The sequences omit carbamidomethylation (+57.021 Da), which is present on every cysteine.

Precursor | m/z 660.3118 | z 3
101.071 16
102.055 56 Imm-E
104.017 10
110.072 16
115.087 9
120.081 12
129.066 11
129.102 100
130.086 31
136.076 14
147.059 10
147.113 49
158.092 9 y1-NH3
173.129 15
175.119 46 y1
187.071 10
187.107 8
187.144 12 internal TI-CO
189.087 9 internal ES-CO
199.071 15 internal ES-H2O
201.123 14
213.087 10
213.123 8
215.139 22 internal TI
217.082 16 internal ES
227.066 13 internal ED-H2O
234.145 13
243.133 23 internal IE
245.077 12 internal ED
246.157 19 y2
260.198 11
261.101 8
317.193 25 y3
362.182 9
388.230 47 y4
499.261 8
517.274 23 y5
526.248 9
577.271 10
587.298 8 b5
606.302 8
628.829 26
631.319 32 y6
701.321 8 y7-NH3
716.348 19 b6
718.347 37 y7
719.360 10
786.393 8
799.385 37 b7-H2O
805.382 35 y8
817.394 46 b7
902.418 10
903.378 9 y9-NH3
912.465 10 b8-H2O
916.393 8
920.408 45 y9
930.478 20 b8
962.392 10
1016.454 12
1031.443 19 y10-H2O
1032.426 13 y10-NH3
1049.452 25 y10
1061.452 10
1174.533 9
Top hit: KIEESETIEDSSNQ[+0.9840]AAAR (very strong)
Modified residues: deamidation on Q14; Elemental formula: C79H131N23O36; Theoretical neutral mass: 1977.9127 Da; Precursor error: +0.4 ppm; Explained intensity: 58%; Bond coverage: 13 of 17; Taxon: Homo sapiens; Neutral mass: 1977.914 Da

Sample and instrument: The sample was sourced from Homo sapiens. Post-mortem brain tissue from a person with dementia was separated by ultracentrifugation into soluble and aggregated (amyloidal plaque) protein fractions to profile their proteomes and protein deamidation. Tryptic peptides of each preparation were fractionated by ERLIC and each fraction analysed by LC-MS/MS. Sample conditions: run type: fraction series; material: post-mortem brain tissue; clinical group: dementia; fraction: ERLIC fraction 12. Proteins were subjected to digestion with trypsin. Fragmentation was done with HCD.